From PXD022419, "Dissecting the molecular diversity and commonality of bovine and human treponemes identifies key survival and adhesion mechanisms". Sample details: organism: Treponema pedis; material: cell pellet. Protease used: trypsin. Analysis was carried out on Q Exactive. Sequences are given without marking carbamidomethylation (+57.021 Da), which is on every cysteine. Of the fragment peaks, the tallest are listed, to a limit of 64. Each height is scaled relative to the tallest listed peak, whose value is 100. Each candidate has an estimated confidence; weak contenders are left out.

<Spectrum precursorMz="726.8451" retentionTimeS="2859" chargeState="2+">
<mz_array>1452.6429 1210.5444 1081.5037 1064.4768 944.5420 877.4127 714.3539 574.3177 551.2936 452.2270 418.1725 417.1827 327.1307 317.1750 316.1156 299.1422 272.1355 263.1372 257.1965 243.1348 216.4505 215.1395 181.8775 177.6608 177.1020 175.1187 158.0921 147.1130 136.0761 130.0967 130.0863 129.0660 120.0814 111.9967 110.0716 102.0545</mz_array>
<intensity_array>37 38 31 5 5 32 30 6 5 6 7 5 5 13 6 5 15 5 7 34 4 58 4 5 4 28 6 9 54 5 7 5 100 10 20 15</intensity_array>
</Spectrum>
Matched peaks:
mz,ion
175.12,y1 +R
452.23,y3 +YN
551.29,y4 +V
714.35,y5 +Y
877.41,y6 +Y
1081.50,y8 +GF
1210.54,y9 +E
243.13,b2 +IE
158.09,y1-NH3
272.14,y2-NH3
1064.48,y8-NH3
215.14,a2
263.14,YV internal
316.12,EEG internal
327.13,YY internal
102.05,immonium E
120.08,immonium F
136.08,immonium Y
Peptide call: IEEGFYYVYNR, high
Mods: none
Elemental formula: C69H93N15O20
Precursor mass error: +2.4 ppm
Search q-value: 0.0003
Source protein: MFS transporter (TPE_0670, S6A323)
Order taken from the database: I1-E2, G4-F5, Y9-N10